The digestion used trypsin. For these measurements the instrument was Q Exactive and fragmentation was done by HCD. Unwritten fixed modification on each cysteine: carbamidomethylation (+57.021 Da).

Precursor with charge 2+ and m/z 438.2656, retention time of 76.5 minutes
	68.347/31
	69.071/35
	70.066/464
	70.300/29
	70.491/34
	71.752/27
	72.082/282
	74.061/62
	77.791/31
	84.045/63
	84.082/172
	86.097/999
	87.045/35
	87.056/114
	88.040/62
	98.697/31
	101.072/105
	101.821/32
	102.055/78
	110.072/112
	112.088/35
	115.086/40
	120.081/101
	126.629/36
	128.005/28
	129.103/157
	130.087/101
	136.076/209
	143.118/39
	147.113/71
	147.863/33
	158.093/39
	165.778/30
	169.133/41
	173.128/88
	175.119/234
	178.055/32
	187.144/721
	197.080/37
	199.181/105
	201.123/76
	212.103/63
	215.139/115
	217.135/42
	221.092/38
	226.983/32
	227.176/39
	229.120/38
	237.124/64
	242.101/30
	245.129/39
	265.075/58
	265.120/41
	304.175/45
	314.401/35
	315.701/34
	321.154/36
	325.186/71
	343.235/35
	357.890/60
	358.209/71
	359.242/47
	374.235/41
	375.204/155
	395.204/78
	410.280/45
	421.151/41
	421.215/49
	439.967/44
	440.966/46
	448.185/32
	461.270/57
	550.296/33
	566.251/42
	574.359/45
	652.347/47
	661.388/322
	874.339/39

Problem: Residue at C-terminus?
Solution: Lysine, symbol K.

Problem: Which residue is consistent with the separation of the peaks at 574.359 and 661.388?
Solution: The gap is 87.029, which matches serine (S), residue mass 87.032.

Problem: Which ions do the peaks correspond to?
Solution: 147.113 is y1 | 374.235 is y3 | 461.270 is y4 | 574.359 is y5 | 661.388 is y6 | 215.139 is b2 | 129.103 is y1-H2O | 130.087 is y1-NH3 | 74.061 is a1 | 187.144 is a2 | 84.082 is imm. K-NH3 | 86.097 is imm. L/I | 87.056 is imm. N

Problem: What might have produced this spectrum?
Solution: TISLSNIK
Confidence: secure, 99%

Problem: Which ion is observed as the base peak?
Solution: m/z 86.097 is due to imm. L/I, that is, the immonium ion of leucine or isoleucine.

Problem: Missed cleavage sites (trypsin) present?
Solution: It has none.